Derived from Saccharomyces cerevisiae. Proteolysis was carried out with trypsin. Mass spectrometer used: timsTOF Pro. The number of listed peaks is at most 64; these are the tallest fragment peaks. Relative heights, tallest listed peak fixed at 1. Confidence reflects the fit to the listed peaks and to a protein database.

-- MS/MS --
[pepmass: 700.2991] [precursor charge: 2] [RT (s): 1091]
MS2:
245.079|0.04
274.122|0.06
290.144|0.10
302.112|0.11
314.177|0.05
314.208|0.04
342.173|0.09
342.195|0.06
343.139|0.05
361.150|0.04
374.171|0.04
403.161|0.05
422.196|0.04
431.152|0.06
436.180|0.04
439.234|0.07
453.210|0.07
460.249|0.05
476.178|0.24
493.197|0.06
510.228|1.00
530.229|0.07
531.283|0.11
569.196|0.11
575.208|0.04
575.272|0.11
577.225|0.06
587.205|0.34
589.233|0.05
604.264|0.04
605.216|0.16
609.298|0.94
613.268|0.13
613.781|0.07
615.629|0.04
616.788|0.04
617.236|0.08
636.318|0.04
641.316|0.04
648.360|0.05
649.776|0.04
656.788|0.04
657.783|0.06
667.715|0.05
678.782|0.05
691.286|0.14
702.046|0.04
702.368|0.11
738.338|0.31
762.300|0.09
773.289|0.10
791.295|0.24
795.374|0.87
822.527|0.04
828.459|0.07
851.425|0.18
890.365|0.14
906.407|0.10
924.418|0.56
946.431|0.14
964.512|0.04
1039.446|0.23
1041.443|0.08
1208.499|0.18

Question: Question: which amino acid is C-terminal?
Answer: Arginine [R].

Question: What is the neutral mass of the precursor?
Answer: 1398.584 Da. Working: subtract the proton mass 1.00728 from the m/z, then multiply by 2.

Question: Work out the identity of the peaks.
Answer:
y2: 290.14
y3: 453.21
y4: 510.23
y5: 609.30
y6: 795.37
y7: 924.42
y8: 1039.45
y9^2+: 613.27
y10^2+: 656.79
b3: 361.15
b4: 476.18
b5: 605.22
b6: 791.30
b7: 890.37
y3-NH3: 436.18
y4-NH3: 493.20
y7-H2O: 906.41
y9-NH3: 1208.50
y9-H2O^2+: 604.26
b3-H2O: 343.14
b5-H2O: 587.21
b6-H2O: 773.29
a5: 577.23
precursor-H2O^2+: 691.29
int WD: 302.11
int WDE: 431.15
int WDEW: 617.24

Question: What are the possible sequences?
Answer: SSWDEWVGYDR (very high)

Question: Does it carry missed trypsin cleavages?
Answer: No missed cleavages.

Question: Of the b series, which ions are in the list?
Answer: b3, b4, b5, b6 and b7.

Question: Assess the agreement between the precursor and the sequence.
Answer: Calculated m/z: 700.2993; error: -0.3 ppm.

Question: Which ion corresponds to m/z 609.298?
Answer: You are looking at y5 at m/z 609.298, which corresponds to the last 5 residues (VGYDR), charge 1+.